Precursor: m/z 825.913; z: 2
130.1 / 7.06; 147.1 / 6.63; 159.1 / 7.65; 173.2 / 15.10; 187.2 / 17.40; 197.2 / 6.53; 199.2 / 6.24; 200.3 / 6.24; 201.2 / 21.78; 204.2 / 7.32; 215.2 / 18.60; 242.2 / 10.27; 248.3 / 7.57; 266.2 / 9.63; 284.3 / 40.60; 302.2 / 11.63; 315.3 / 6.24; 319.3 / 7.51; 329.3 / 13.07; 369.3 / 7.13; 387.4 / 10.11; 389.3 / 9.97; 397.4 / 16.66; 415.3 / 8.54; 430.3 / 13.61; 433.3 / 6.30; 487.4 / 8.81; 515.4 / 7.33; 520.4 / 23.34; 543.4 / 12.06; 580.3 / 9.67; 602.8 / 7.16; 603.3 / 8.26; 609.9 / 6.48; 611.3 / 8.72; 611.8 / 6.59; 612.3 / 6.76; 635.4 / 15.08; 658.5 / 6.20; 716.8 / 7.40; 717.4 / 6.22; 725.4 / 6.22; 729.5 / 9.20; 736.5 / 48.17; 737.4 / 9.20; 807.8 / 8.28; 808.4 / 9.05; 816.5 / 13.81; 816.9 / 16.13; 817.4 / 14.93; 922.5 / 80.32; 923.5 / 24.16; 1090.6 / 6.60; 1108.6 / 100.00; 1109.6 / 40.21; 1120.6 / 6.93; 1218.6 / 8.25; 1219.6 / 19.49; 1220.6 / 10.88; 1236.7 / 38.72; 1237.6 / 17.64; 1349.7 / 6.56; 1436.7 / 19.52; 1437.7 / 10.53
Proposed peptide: ITSLQWWTDSNATK - 99%
Mods: none
Calculated monoisotopic mass: 1649.8049 Da
Intensity explained: 72%
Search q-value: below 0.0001
Protein's organism: Nitrosopumilus maritimus
Fragment matches: y1-NH3 (130.1) | y1 (147.1) | immonium W (159.1) | a2 (187.2) | b2-H2O (197.2) | b2 (215.2) | y2 (248.3) | b3-H2O (284.3) | b3 (302.2) | y3 (319.3) | a4 (387.4) | b4-H2O (397.4) | b4 (415.3) | y4 (433.3) | a5 (515.4) | y5 (520.4) | b5 (543.4) | y6 (635.4) | b6 (729.5) | y7 (736.5) | y7 M+1 (737.4) | parent-H2O++ (816.9) | y8 (922.5) | y8 M+1 (923.5) | y9-H2O (1090.6) | y9 (1108.6) | y9 M+1 (1109.6) | b10 (1218.6) | y10-NH3 (1219.6) | y10-NH3 M+1 (1220.6) | y10 (1236.7) | y10 M+1 (1237.6) | y11 (1349.7) | y12 (1436.7) | y12 M+1 (1437.7)

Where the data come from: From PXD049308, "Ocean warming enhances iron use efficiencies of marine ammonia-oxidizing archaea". The sample was obtained from Nitrosopumilus maritimus SCM1. The protein sample was treated with trypsin for digestion. Acquired on Orbitrap Fusion. Expect fragment mass errors of up to 0.5 m/z.